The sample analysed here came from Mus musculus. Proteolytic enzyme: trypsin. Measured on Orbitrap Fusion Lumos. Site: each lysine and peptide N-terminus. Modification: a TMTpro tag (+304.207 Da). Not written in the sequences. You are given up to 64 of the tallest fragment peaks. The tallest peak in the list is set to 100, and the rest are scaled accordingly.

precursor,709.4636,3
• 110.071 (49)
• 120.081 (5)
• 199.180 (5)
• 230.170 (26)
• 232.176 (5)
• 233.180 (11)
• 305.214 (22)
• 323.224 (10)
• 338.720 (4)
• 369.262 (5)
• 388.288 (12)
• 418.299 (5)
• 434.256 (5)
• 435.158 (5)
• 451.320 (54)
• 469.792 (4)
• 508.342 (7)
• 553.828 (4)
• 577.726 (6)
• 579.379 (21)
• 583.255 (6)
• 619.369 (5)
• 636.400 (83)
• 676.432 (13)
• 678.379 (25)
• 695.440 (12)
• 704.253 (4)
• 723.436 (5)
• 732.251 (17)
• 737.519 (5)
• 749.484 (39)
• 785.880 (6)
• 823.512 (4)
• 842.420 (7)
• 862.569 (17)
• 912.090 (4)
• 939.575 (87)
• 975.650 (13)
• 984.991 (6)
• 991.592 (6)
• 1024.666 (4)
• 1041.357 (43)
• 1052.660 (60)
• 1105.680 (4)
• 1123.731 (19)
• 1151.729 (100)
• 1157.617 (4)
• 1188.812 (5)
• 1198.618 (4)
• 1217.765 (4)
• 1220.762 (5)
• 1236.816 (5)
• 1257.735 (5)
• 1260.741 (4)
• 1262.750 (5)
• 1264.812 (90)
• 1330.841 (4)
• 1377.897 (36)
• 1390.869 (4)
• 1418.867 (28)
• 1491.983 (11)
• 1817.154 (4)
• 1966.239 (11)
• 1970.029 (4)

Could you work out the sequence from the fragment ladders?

Precursor m/z = 709.4636, charge = 3+, neutral mass = 2125.369 Da.

y series (read from the C-terminus; start 19.018, water plus a proton):
y1 451.320: +432.302 = K(+304.21)
y2 579.379: +128.059 = Q
y3 636.400: +57.021 = G
y4 749.484: +113.084 = L/I
y5 862.569: +113.085 = L/I
y6 975.650: +113.081 = L/I
Remaining mass between the last y ion and MH+: 1150.73 = unidentified residues

Beginning at a proton (1.007), read the b ions from the N-terminus:
b1 737.519: +736.512 = K(+304.21) with the terminal +304.21
b3 939.575: +202.056 = a gap, perhaps D + S
b4 1052.660: +113.085 = L/I
b5 1151.729: +99.069 = V
b6 1264.812: +113.083 = L/I
b7 1377.897: +113.085 = L/I

Putting the steps together: K[202.056 Da]LVLLLGQK. This is not a full sequence. L = Leu or Ile.

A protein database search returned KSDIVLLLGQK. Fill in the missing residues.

202.056 = SD (calculated 202.059)
The peptide's calculated mass is 2125.366 Da.

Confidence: 99%
Fragment assignments: y(1) 451.320, y(2) 579.379, y(3) 636.400, y(4) 749.484, y(5) 862.569, y(6) 975.650, y(10)²⁺ 695.440, b(1) 737.519, b(1)²⁺ 369.262, b(3) 939.575, b(4) 1052.660, b(5) 1151.729, b(6) 1264.812, b(7) 1377.897, y(3)-NH3 619.369, a(4) 1024.666, a(5) 1123.731, a(6) 1236.816, intact tag 305.214